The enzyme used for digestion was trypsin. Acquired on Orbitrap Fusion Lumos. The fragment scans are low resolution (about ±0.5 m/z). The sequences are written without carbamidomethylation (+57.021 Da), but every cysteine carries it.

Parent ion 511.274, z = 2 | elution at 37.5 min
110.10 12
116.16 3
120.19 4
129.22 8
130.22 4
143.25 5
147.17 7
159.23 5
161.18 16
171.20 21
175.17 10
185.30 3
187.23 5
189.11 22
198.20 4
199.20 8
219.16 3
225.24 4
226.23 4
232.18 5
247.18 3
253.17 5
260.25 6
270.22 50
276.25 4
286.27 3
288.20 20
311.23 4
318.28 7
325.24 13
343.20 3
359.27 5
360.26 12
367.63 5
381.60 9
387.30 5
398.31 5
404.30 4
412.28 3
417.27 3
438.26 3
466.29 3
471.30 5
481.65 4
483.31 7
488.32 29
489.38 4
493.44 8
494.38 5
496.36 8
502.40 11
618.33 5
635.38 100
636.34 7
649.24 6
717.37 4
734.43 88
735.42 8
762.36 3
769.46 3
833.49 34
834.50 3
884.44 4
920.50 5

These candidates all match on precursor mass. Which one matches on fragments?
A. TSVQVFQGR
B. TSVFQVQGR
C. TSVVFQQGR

TSVVFQQGR, listed as C. Matched ions (b and y): 10 for A, 10 for B and 14 for C.

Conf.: secure, 99%
Explained peaks:
635.38  y5
734.43  y6
270.22  b3-H2O
833.49  y7
488.32  y4
189.11  b2
171.20  b2-H2O
288.20  b3
161.18  a2
360.26  y3
502.40  p-H2O++
175.17  y1
735.42  y6 iso1
636.34  y5 iso1
318.28  y5++
260.25  a3
387.30  b4
920.50  y8
232.18  y2
471.30  y4-NH3
618.33  y5-NH3
489.38  y4 iso1
120.19  immonium F
717.37  y6-NH3
343.20  y3-NH3
834.50  y7 iso1
417.27  y7++